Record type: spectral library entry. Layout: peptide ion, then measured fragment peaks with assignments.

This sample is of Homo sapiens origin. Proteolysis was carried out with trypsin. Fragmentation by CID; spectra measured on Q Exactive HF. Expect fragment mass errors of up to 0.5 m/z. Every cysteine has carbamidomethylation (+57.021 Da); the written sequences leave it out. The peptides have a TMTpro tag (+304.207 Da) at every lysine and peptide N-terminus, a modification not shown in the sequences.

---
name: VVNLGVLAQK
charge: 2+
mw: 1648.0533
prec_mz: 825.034
msms:
- [404.32, 43.38, "b1"]
- [451.33, 74.61, "y1"]
- [452.24, 28.25, "y1 isotope"]
- [503.27, 19.24, "b2"]
- [579.35, 23.07, "y2"]
- [617.41, 28.27, "b3"]
- [637.38, 63.62]
- [638.35, 39.14]
- [650.37, 33.45, "y3"]
- [730.44, 38.48, "b4"]
- [763.52, 45.90, "y4"]
- [775.47, 48.54]
- [776.46, 47.09]
- [787.46, 22.29, "b5"]
- [793.20, 17.44]
- [793.99, 16.94]
- [802.85, 27.05]
- [807.35, 100.00]
- [808.30, 46.24]
- [816.28, 61.67, "parent-H2O²⁺"]
- [873.47, 49.58]
- [874.48, 73.78]
- [886.66, 33.64, "b6"]
- [887.76, 27.49]
- [888.52, 54.15]
- [899.24, 16.80]
- [919.60, 46.56, "y6"]
- [999.63, 34.38, "b7"]
- [1012.43, 31.88]
- [1032.72, 18.04, "y7"]
- [1070.65, 24.23, "b8"]
- [1146.73, 33.96, "y8"]
- [1198.54, 38.70]
- [1245.76, 43.48, "y9"]
- [1489.01, 33.98]
- [1489.90, 19.57]
- [1491.83, 35.62]
- [1492.88, 30.83]
- [1493.90, 34.47]
- [1494.79, 17.24]
Conf.: 99%

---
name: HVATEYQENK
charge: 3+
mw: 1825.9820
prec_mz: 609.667
msms:
- [232.17, 4.52]
- [305.26, 4.10]
- [355.09, 8.18]
- [388.26, 3.08]
- [421.86, 6.27, "b5²⁺"]
- [451.32, 12.88, "y1"]
- [493.33, 3.07, "y5²⁺"]
- [503.39, 5.91, "b6²⁺"]
- [511.85, 4.43]
- [553.33, 3.01]
- [557.09, 2.84]
- [565.34, 12.67, "y2"]
- [566.37, 2.94, "y2 isotope"]
- [567.32, 12.99, "b7²⁺"]
- [568.01, 3.02]
- [577.52, 100.00]
- [578.62, 5.33]
- [580.44, 7.24]
- [588.21, 4.43]
- [589.14, 3.45]
- [591.41, 12.78]
- [592.36, 3.77]
- [598.10, 5.89]
- [600.64, 11.83]
- [601.39, 3.16]
- [631.88, 11.07, "b8²⁺"]
- [688.93, 5.62, "b9²⁺"]
- [694.33, 8.94, "y3"]
- [740.34, 3.22]
- [760.56, 2.82]
- [767.36, 3.27]
- [842.44, 3.10, "b5"]
- [987.45, 8.12, "b6-H2O"]
- [1057.49, 4.08]
- [1058.50, 4.02]
- [1059.52, 8.18]
- [1060.53, 6.15]
- [1061.57, 6.84]
- [1062.59, 5.80]
- [1063.53, 8.74]
Conf.: 99%

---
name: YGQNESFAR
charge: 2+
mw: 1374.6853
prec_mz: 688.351
msms:
- [230.20, 4.54]
- [321.18, 6.90]
- [440.24, 6.24, "a1"]
- [468.24, 12.93, "b1"]
- [480.24, 22.35, "y4"]
- [581.36, 8.40]
- [583.47, 6.51]
- [584.35, 5.79]
- [585.37, 6.95]
- [597.33, 6.32]
- [648.33, 5.77]
- [652.42, 9.42]
- [653.36, 10.72, "b3"]
- [655.50, 5.00]
- [656.51, 12.87]
- [657.41, 24.83]
- [658.43, 4.71]
- [670.34, 100.00]
- [671.18, 14.88]
- [679.55, 17.30, "parent-H2O²⁺"]
- [723.29, 5.30, "y6"]
- [804.72, 4.93]
- [805.58, 7.67]
- [868.38, 4.98, "a5"]
- [896.40, 19.58, "b5"]
- [897.36, 5.26, "b5 isotope"]
- [908.38, 14.16, "y8"]
- [909.56, 7.46, "y8 isotope"]
- [983.44, 5.57, "b6"]
- [1130.56, 4.96, "b7"]
- [1146.52, 7.08]
- [1201.51, 9.06, "b8"]
- [1214.60, 7.34]
- [1215.54, 20.73]
- [1216.56, 11.63]
- [1217.49, 18.92]
- [1218.55, 49.88]
- [1219.59, 23.01]
- [1220.57, 47.19]
- [1221.60, 17.29]
Conf.: 99%